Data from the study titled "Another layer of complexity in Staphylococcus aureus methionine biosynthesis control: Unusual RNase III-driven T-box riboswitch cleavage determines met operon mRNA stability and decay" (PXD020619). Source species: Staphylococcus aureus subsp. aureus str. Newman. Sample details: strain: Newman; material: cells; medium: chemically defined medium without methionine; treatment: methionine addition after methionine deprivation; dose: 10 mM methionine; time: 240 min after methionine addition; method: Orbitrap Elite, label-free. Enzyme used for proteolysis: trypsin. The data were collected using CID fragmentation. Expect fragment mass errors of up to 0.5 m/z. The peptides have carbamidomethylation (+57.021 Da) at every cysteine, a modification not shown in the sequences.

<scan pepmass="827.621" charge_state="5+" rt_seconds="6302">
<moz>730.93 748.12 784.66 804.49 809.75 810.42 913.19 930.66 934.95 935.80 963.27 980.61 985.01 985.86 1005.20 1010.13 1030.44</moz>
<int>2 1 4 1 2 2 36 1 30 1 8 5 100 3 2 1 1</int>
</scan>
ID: VVSLSPANYDRPSVAGTAIAAHEVGHAIQDHQGYWFLR at M+1, probability 0.45; or VVSLSPAN[+0.9840]YDRPSVAGTAIAAHEVGHAIQDHQGYWFLR, probability 0.05
Measured neutral mass: 4133.069 Da (M+1 peak)
Interpreted peaks, assuming the first: 784.66 [y5]